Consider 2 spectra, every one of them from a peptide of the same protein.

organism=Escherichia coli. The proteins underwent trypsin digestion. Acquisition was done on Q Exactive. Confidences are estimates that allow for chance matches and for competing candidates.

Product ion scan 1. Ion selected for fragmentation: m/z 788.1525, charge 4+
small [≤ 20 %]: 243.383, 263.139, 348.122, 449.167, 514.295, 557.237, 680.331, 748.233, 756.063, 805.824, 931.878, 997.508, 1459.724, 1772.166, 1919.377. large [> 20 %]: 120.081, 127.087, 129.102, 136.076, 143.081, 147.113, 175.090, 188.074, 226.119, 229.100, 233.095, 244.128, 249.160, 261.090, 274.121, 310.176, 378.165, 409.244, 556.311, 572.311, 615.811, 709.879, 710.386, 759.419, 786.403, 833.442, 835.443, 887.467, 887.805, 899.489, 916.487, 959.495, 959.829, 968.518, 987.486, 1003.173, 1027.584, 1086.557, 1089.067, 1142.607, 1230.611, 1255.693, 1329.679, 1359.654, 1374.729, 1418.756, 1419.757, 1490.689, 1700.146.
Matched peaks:
- y1, 147.113
- y2, 310.176
- y3, 409.244
- y4, 556.311
- y6, 786.403
- y7, 899.489
- y8, 1027.584
- y8++, 514.295
- y9, 1142.607
- y10, 1255.693
- y11, 1418.756
- y11++, 709.879
- y12++, 759.419
- y21+++, 835.443
- y23+++, 887.467
- y24+++, 916.487
- y25+++, 959.495
- y26+++, 1003.173
- b2, 143.081
- b3, 274.121
- y1-H2O, 129.102
- ME-CO internal, 233.095
- DK internal, 244.128
- ME internal, 261.090
- VY internal, 263.139
- MES internal, 348.122
- DVY internal, 378.165
- ADFD internal, 449.167
- F immonium, 120.081
- Y immonium, 136.076
- y11++ isotope, 710.386
- y23+++ isotope, 887.805
- y25+++ isotope, 959.829
- y11 isotope, 1419.757
Top hit: AAMESGVATRPIADFDVYIDKLTEFVYK
Conf.: firm, 99%

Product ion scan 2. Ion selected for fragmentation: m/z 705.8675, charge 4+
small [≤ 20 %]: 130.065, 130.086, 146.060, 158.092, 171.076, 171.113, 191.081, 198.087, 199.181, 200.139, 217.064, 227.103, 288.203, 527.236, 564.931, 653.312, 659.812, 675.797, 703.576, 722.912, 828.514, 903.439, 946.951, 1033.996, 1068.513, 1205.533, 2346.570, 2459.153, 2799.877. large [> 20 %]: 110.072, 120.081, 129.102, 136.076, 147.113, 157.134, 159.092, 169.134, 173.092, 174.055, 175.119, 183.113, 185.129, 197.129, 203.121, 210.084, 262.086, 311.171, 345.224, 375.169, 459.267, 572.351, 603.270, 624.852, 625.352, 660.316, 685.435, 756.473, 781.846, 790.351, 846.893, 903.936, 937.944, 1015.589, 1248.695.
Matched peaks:
- y1, 175.119
- y2, 288.203
- y3, 345.224
- y4, 459.267
- y5, 572.351
- y6, 685.435
- y7, 756.473
- y10, 1015.589
- b2, 262.086
- b3, 375.169
- b11++, 675.797
- b14++, 790.351
- b14+++, 527.236
- b15++, 846.893
- b15+++, 564.931
- b16++, 903.439
- b17++, 946.951
- b20++, 1068.513
- y1-NH3, 158.092
- b2-CH4SO, 198.087
- b3-CH4SO, 311.171
- b17-H2O++, 937.944
- AI-CO internal, 157.134
- PV-CO internal, 169.134
- GL internal, 171.113
- TA internal, 173.092
- AI internal, 185.129
- PV internal, 197.129
- H immonium, 110.072
- F immonium, 120.081
- b16++ isotope, 903.936
Top hit: M(ox)NIPVFHDDQHGTAIISTAAILNGLR
Conf.: firm, 99%

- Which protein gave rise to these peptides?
  NADP-dependent malic enzyme (maeB, P76558).

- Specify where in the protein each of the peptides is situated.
  MNIPVFHDDQHGTAIISTAAILNGLR (154-179), AAMESGVATRPIADFDVYIDKLTEFVYK (399-426).

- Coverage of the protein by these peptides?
  Out of 759 residues, 54; that is 7%.